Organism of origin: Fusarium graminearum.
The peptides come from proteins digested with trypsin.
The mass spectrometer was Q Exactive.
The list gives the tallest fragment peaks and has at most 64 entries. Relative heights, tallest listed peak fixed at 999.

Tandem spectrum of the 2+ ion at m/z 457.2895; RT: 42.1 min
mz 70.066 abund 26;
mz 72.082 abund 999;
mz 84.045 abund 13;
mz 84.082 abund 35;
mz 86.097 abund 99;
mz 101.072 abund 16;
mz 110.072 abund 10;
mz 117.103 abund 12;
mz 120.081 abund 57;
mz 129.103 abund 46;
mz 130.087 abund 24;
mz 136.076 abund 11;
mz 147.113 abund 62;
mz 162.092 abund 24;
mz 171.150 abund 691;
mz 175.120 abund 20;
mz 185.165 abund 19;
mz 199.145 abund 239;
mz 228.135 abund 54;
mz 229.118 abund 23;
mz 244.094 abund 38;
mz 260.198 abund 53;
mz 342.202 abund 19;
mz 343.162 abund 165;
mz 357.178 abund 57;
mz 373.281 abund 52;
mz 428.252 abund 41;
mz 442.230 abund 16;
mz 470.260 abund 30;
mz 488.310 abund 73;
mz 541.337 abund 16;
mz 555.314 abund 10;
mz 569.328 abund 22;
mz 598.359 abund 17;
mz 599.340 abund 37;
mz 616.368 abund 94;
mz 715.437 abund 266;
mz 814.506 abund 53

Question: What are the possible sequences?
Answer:
1) VVVQDLLK (almost certain)

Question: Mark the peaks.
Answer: imm V at 72.082; a2 at 171.150; y6 at 715.437; b2 at 199.145; internal-VQD at 343.162; imm L/I at 86.097; y5 at 616.368; y4 at 488.310; y1 at 147.113; internal-QDL at 357.178; internal-VQ at 228.135; y7 at 814.506; y2 at 260.198; y3 at 373.281; y1-H2O at 129.103; internal-QD at 244.094; y5-NH3 at 599.340; imm K-NH3 at 84.082; internal-QDLL at 470.260; y1-NH3 at 130.087; internal-DL at 229.118; internal-DLL at 342.202; y5-H2O at 598.359; imm Q at 101.072; internal-VVQD at 442.230; imm Q-NH3 at 84.045

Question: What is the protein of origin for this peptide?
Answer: Replication factor C subunit 5 (FUG_LOCUS431687, A0A2H3FDZ2, Gibberella zeae), residues 106 to 113.